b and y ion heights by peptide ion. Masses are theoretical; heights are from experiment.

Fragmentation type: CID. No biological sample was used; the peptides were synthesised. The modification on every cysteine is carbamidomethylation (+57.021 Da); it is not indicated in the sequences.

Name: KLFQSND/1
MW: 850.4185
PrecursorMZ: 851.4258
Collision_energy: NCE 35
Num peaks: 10
242.186 2 b2
248.088 3 y2
335.120 30 y3
389.255 60 b3
463.178 53 y4
517.313 40 b4
604.345 48 b5
610.247 100 y5
718.388 94 b6
723.331 58 y6

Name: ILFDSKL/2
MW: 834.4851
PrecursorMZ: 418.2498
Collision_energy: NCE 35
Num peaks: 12
132.102 1 y1
227.175 39 b2
305.166 1 y5²⁺
347.229 6 y3
352.703 2 b6²⁺
361.708 2 y6²⁺
374.244 4 b3
462.256 5 y4
489.271 3 b4
609.324 100 y5
704.398 5 b6
722.408 5 y6

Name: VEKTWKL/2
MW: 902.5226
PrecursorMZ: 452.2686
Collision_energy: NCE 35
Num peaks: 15
132.102 3 y1
229.118 43 b2
229.634 4 b4²⁺
260.197 12 y2
338.213 36 y5²⁺
357.213 7 b3
386.721 97 b6²⁺
402.734 18 y6²⁺
446.276 5 y3
458.261 5 b4
547.324 38 y4
644.340 21 b5
675.419 100 y5
772.435 15 b6
804.461 18 y6